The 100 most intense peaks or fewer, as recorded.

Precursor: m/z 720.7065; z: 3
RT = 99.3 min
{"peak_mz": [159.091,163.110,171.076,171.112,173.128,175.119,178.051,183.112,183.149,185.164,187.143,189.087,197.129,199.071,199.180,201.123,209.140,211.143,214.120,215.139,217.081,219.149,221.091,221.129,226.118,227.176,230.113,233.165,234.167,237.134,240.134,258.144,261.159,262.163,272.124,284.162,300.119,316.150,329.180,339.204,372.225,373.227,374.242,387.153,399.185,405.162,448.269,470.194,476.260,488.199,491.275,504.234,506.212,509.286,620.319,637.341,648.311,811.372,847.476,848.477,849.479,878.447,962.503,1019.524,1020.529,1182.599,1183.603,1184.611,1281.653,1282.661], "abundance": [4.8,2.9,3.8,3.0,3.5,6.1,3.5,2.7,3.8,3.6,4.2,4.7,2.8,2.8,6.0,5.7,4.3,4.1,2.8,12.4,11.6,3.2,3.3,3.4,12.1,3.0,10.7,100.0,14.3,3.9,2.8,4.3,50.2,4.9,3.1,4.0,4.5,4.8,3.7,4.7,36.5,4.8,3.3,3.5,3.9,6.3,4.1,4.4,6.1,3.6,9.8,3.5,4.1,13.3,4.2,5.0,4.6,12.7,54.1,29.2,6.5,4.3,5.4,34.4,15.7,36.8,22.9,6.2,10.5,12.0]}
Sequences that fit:
  FLLTSTSEVYGDPLQHPQK: near certain, 99%
Elemental formula: C98H150N24O31
Calculated mass: 2159.0899 Da
Mass error: +3.6 ppm
Measured neutral mass: 2159.098 Da
Residues whose order the peaks leave open: F1-L2, T4-E8, P13-L14, P17-K19
Peak annotations:
int TS-H2O	171.076
int PL-CO	183.149
int LT-CO	187.143
int TS	189.087
int LT-H2O	197.129
int SE-H2O	199.071
int LL-CO	199.180
int PL	211.143
int LT	215.139
int SE	217.081
int YG	221.091
int PQ	226.118
int LL	227.176
a2	233.165
a2 13C	234.167
y2-NH3	258.144
b2	261.159
b2 13C	262.163
int SEV	316.150
int PLQ	339.204
y3	372.225
y3 13C	373.227
b3	374.242
int STSE	405.162
int PLQH	476.260
y4-H2O	491.275
y4	509.286
y5-NH3	620.319
y5	637.341
y7	847.476
y7 13C	848.477
y7 13C2	849.479
y8	962.503
y9	1019.524
y9 13C	1020.529
y10	1182.599
y10 13C	1183.603
y10 13C2	1184.611
y11	1281.653
y11 13C	1282.661

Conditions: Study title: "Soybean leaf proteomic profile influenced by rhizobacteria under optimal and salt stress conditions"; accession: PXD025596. Biological source: Glycine max. The sample: material: leaf; setting: growth chamber, vermiculite; time: 28 days after planting. The sample was digested using trypsin. The peptides were measured on Q Exactive HF.